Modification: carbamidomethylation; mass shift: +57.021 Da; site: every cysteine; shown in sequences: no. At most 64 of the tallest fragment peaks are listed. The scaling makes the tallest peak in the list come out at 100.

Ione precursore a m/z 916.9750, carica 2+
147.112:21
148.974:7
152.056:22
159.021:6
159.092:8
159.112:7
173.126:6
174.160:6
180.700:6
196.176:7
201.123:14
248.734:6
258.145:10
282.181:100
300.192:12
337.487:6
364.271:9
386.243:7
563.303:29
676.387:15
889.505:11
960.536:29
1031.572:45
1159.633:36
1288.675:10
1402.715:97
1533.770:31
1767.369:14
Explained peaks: 147.112 y1 | 173.126 a2 | 201.123 b2 | 258.145 y2-H2O | 282.181 b3-H2O | 300.192 b3 | 563.303 y5 | 676.387 y6 | 889.505 y8 | 960.536 y9 | 1031.572 y10 | 1159.633 y11 | 1288.675 y12 | 1402.715 y14 | 1533.770 y15
First choice: ISVMGGEQAANVLSTVQ[+0.9840]K, fairly confident
Modified residues: deamidation on Q17; Molecular formula: C77H133N21O28S; Calculated monoisotopic mass: 1831.9350 Da; Share of listed intensity explained: 81%; Cleavages seen: 11 of 17; Protein: Probable methylcrotonoyl-CoA carboxylase beta chain, mitochondrial (mccc-2, P34385); Measured neutral mass: 1831.935 Da; Order not shown by the fragments: I1-S2, N11-V12, S14-Q17

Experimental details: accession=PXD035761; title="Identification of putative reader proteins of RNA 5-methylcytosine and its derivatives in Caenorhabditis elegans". Organism(s): Caenorhabditis elegans. Experimental condition: material: whole worm lysate, RNA bait pulldown; time: gravid adult; medium: NGM plates with E. coli HB101. For digestion, trypsin was used. Source instrument: Q Exactive. Processing: isotope clusters collapsed and converted to charge 1; other peaks left as measured.